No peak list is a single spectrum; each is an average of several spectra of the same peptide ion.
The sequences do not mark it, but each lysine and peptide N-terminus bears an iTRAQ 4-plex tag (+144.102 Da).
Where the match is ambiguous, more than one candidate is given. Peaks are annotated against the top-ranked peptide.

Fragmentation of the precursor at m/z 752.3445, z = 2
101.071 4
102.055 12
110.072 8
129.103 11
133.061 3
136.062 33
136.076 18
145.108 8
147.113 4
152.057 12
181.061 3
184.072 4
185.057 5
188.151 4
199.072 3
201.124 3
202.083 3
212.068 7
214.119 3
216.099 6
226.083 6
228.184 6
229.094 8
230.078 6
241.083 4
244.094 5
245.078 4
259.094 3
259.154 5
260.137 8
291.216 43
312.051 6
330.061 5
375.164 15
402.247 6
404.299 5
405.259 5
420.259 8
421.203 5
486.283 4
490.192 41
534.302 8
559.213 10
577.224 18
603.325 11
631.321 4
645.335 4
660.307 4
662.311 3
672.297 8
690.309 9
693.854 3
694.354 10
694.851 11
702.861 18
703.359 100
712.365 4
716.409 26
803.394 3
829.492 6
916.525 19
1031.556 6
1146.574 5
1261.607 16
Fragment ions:
- 102.055: imm(E)
- 145.108: cleaved tag
- 201.124: int(SI)
- 216.099: int(NE-CO)
- 226.083: int(NE-H2O)
- 244.094: int(NE)
- 260.137: b1
- 291.216: y1
- 375.164: b2
- 402.247: y2-H2O
- 420.259: y2
- 490.192: b3
- 534.302: y3
- 559.213: b4-H2O
- 577.224: b4
- 603.325: y4-H3PO4
- 662.311: a5
- 672.297: b5-H2O
- 690.309: b5
- 703.359: p-H3PO4++
- 716.409: y5-H3PO4
- 803.394: b6
- 829.492: y6-H3PO4
- 916.525: y7-H3PO4
- 1031.556: y8-H3PO4
- 1146.574: y9-H3PO4
Peptide candidates:
1) DDDSILS[+79.9663]NEK, probability 99%
Modifications: phosphorylation on S7
Elemental formula: C53[13C]6H99N14[15N]2O27P
Calculated mass: 1502.6745 Da

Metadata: The biological source of the sample is Plasmodium falciparum. Fragmentation type: HCD.